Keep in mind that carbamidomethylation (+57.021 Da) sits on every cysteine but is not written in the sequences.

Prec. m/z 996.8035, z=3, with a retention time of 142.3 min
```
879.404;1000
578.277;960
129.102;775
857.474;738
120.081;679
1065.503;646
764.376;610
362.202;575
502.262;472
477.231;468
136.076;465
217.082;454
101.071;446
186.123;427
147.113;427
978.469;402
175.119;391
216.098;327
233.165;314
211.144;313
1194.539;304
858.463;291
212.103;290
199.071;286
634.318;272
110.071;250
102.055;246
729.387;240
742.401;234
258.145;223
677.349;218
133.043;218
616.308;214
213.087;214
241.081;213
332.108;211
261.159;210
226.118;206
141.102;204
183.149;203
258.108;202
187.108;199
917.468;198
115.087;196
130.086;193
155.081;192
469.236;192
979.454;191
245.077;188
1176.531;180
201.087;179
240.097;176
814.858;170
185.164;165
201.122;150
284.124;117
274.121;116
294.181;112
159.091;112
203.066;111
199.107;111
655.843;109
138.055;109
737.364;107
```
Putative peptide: LFSGTQISTIAESEDSQESVDSVTDSQK
Conf.: probable
Other contenders: -
PTMs: none
Matched intensity: 63%
Cleavages seen: 12 of 27
Explained peaks:
101.071  imm(Q)
102.055  imm(E)
120.081  imm(F)
129.102  y(1)-H2O
130.086  y(1)-NH3
147.113  y(1)
187.108  int SV
199.071  int ES-H2O
201.087  int AE
201.122  int IS
203.066  int DS
216.098  int SQ
217.082  int ES
233.165  a(2)
240.097  int QE-H2O
245.077  int ED
258.108  int QE
258.145  y(2)-NH3
261.159  b(2)
332.108  int SED
362.202  y(3)
477.231  y(4)
578.277  y(5)
616.308  b(6)-H2O
634.318  b(6)
677.349  y(6)
729.387  b(7)-H2O
764.376  y(7)
879.404  y(8)
917.468  b(9)-H2O
978.469  y(9)
1065.503  y(10)
1176.531  y(11)-H2O
1194.539  y(11)

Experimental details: Organism of origin: Homo sapiens. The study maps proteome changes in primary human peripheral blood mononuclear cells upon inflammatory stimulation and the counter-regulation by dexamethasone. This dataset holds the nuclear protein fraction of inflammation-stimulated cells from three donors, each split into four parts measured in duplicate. Fragmentation used: HCD.